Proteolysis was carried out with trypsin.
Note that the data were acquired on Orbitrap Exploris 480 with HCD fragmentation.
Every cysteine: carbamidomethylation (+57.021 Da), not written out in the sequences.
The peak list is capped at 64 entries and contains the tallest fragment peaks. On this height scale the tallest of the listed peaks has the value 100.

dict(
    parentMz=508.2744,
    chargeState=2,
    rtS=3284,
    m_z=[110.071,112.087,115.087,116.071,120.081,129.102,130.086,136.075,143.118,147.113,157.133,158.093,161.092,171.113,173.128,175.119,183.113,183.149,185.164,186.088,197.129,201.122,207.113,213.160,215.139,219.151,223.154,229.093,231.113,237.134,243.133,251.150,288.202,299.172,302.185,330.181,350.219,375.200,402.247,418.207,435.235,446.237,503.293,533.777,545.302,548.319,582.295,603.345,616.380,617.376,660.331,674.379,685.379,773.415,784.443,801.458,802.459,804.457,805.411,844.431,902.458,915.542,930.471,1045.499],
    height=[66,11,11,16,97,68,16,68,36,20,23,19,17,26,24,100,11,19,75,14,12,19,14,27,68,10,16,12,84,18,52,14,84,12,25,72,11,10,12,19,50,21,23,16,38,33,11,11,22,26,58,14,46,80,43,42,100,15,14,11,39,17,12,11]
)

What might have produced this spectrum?
IEIDVAAER (confident)

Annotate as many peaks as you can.
175.119: y1 | 773.415: y7 | 215.139: a2 | 660.331: y6 | 243.133: b2 | 902.458: y8 | 545.302: y5 | 446.237: y4 | 158.093: y1-NH3 | 112.087: imm. R-NH3 | 375.200: y3
Probable second peptide in the scan: VLGQLTGAVR, charge 2, m/z 507.31; its peaks: 213.160: b2 | 402.247: y4 | 503.293: y5 | 616.380: y6 | 801.458: y8